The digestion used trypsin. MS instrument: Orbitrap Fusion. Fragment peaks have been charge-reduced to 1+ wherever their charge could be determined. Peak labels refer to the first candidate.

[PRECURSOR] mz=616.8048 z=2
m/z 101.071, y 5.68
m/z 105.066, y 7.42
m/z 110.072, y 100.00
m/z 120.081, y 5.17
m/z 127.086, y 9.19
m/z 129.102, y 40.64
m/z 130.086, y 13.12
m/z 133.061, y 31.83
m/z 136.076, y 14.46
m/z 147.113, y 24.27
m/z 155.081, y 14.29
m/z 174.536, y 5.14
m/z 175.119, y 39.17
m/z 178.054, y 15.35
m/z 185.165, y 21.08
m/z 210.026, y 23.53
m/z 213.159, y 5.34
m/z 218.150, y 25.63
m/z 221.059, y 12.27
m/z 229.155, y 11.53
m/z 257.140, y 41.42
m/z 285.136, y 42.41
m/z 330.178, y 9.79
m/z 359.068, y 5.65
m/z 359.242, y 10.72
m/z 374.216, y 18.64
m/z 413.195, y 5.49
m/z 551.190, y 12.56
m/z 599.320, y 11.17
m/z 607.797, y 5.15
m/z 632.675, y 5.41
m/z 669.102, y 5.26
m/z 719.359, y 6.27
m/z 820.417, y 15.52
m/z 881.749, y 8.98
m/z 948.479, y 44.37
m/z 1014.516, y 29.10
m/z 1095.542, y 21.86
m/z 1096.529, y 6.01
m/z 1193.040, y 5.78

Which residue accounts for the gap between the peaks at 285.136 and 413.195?
The observed gap, 128.059, agrees with the residue mass of glutamine (Q), 128.059.

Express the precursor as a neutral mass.
Computed: 1231.595 Da. Method: (m/z − 1.00728) × 2.

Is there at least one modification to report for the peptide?
No, none.

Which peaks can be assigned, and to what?
175.119 = y1 +R, 359.242 = y3 +LA, 820.417 = y8, 948.479 = y9 +Q, 1095.542 = y10 +F, 285.136 = b2 +HF, 413.195 = b3 +Q, 257.140 = a2, 607.797 = precursor-H2O(2+), 101.071 = imm. Q, 110.072 = imm. H, 120.081 = imm. F

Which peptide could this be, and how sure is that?
HFQTSGTDLAR - 99%